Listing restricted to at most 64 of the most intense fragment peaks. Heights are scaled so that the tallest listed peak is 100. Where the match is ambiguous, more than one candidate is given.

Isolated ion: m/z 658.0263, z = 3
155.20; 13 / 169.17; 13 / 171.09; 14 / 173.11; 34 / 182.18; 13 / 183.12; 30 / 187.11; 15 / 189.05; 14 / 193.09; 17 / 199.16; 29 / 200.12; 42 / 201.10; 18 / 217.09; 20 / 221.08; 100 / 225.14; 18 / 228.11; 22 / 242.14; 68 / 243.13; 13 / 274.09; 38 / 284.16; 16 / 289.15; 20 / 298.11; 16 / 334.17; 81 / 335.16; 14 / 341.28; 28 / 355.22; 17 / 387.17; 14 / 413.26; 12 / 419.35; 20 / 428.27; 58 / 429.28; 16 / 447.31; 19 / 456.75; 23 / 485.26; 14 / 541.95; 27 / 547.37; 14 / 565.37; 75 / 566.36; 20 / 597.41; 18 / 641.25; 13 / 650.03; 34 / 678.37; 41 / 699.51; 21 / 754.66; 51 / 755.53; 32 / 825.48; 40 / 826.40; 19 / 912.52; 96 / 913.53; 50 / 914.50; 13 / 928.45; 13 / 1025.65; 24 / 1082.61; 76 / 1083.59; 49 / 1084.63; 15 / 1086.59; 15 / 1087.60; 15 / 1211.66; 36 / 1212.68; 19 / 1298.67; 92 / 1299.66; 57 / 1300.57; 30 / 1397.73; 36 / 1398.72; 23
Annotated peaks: 155.20 y1 | 341.28 y3 | 171.09 y3^2 | 428.27 y4 | 565.37 y5 | 678.37 y6 | 825.48 y7 | 413.26 y7^2 | 912.52 y8 | 456.75 y8^2 | 1025.65 y9 | 1082.61 y10 | 541.95 y10^2 | 1211.66 y11 | 1298.67 y12 | 650.03 y12^2 | 1397.73 y13 | 699.51 y13^2 | 221.08 b2 | 334.17 b3 | 447.31 b4 | 597.41 y11-H2O^2 | 193.09 a2 | 566.36 y5 13C | 826.40 y7 13C | 913.53 y8 13C | 1083.59 y10 13C | 1212.68 y11 13C | 1299.66 y12 13C | 1398.72 y13 13C
Candidate peptides:
1) YGLLQVSEGLSFLHSSVK(+8.01) (0.98)
Molecular formula: C84[13C]6H142N20[15N]2O27
Calculated mass: 1971.0557 Da
Precursor error: +0.7 ppm
Bond coverage: 15 of 17
Protein: SCY1-like protein 2 (SCYL2, Q6P3W7)
Residues: 156-173
Taxon: Homo sapiens
Measured neutral mass: 1971.057 Da

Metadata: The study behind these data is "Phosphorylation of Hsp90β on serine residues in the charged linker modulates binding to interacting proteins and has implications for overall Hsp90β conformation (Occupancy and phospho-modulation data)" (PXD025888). Sample species: Homo sapiens. Spectra were acquired on Orbitrap Fusion. Fragment m/z values are accurate only to about 0.5.